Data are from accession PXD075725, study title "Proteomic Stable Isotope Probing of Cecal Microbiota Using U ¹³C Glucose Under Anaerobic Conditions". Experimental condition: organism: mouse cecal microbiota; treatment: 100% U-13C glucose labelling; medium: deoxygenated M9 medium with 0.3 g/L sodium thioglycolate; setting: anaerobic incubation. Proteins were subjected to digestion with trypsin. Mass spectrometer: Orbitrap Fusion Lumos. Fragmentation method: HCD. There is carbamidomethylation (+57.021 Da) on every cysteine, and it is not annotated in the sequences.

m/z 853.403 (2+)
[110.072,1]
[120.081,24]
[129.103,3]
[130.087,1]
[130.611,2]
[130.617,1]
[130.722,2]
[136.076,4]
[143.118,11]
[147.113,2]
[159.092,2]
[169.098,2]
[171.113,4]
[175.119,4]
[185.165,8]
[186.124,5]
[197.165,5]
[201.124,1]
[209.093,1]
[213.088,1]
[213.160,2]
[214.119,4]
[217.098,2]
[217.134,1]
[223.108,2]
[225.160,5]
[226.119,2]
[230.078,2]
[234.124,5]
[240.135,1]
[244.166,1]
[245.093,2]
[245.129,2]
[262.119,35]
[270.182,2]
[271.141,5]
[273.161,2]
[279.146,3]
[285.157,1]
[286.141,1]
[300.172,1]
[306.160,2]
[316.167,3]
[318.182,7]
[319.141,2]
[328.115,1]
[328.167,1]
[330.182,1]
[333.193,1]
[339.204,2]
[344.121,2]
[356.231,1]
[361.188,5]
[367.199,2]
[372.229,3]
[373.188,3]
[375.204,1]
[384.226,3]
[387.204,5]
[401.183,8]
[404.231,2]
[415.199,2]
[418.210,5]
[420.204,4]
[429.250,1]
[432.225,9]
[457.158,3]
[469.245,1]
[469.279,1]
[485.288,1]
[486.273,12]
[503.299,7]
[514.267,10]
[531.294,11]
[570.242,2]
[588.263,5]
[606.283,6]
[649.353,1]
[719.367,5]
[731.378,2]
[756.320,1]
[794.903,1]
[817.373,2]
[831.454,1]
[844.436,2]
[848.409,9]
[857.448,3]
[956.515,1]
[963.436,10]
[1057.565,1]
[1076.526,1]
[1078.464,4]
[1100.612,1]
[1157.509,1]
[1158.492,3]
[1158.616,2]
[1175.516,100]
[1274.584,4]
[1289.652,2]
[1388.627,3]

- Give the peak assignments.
  120.08  Imm-F
143.12  a2+
159.09  Imm-W
171.11  b2+
175.12  y1+
186.12  int. NV-CO
213.09  int. PD
214.12  int. NV
234.12  int. FN-CO
262.12  int. FN
300.17  b3-H2O+
306.16  y2+
318.18  b3+
328.12  int. PDD
361.19  int. FNV
375.20  int. IFN
404.23  a4+
415.20  b4-NH3+
420.20  y3+
432.23  b4+
457.16  int. PDDE
503.30  a5+
514.27  b5-NH3+
531.29  b5+
570.24  int. PDDEI
588.26  y9++
606.28  y4+
719.37  y5+
756.32  int. PDDEIW
848.41  y6+
963.44  y7+
1078.46  y8+
1157.51  y9-H2O+
1158.49  y9-NH3+
1175.52  y9+
1274.58  y10+
1388.63  y11+

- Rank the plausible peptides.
  - GIFNVPDDEIWNMR: 99%

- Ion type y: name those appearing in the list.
  y1, y2, y3, y4, y5, y6, y7, y8, y9, y10 and y11.

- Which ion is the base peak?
  m/z 1175.516 is due to y9+, that is, the last 9 residues (PDDEIWNMR), charge 1+.